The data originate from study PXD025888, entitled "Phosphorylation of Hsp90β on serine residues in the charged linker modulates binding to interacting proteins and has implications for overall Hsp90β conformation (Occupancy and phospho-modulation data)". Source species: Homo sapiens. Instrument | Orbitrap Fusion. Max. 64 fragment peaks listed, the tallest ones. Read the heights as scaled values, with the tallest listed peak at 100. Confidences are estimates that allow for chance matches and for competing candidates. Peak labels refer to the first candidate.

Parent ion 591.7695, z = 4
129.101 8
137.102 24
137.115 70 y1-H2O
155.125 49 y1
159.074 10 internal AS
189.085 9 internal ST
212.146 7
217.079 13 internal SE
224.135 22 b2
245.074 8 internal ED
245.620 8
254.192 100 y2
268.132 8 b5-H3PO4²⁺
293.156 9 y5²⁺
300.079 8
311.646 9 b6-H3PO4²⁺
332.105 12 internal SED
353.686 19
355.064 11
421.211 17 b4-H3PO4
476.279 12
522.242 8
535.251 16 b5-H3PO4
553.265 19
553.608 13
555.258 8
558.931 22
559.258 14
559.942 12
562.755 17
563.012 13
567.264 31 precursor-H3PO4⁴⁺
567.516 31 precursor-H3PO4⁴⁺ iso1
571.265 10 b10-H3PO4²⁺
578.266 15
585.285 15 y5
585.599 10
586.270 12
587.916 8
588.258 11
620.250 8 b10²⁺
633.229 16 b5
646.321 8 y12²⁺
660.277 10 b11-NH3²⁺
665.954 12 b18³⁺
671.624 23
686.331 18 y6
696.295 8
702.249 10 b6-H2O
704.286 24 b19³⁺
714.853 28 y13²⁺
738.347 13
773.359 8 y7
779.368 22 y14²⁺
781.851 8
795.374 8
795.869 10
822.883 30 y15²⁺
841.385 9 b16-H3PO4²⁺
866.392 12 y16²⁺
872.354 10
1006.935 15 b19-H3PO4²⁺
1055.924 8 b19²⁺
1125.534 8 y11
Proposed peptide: R(+10.01)GS(+79.97)QNSSEHR(+10.01)PPASSTSEDVK(+8.01) (prob. 0.98)
Mods: a heavy SILAC label on R1, phosphorylation on S3, a heavy SILAC label on R10 and a heavy SILAC label on K21 | Formula: C71[13C]18H147N22[15N]10O40P | Calculated mass: 2363.0497 Da | Intensity explained: 66% | Precursor neutral mass: 2363.049 Da | Residues the ladder does not order: R1-G2, S3-N5, P11-S14, S17-E18